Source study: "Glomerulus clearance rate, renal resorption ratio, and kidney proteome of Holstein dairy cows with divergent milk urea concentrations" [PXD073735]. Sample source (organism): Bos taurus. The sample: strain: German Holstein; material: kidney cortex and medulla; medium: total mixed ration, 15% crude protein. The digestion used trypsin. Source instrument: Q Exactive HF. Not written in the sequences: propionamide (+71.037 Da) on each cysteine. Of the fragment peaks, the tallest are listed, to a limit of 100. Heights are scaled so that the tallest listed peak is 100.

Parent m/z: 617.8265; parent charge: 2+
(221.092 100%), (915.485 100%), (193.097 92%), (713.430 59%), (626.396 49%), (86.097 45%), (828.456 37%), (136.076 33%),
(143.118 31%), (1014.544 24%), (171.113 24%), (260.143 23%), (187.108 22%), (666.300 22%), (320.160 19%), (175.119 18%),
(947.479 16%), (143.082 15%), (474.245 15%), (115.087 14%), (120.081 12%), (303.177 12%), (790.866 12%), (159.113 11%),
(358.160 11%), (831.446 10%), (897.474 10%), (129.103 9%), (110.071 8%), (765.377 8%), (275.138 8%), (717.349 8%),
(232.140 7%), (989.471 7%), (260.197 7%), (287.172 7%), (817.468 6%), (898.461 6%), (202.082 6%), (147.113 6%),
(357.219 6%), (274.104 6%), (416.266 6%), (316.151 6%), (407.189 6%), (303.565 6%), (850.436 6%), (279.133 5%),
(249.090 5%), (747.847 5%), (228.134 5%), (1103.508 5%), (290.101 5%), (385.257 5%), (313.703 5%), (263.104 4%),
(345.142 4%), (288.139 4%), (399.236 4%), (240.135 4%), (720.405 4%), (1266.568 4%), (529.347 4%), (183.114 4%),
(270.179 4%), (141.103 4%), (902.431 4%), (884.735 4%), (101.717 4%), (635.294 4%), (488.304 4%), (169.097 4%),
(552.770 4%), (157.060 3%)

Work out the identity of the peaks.
175.119 → y1
303.177 → y2
416.266 → y3
529.347 → y4
626.396 → y5
313.703 → y5++
713.430 → y6
357.219 → y6++
828.456 → y7
915.485 → y8
1014.544 → y9
221.092 → b2
320.160 → b3
407.189 → b4
399.236 → y3-NH3
897.474 → y8-H2O
898.461 → y8-NH3
193.097 → a2
159.113 → internal VS-CO
169.097 → internal VS-H2O
187.108 → internal VS
86.097 → L/I immonium
136.076 → Y immonium

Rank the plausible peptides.
#1 GYVSDSPILQR, probability 99%

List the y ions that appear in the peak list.
y1, y2, y3, y4, y5, y6, y7, y8 and y9.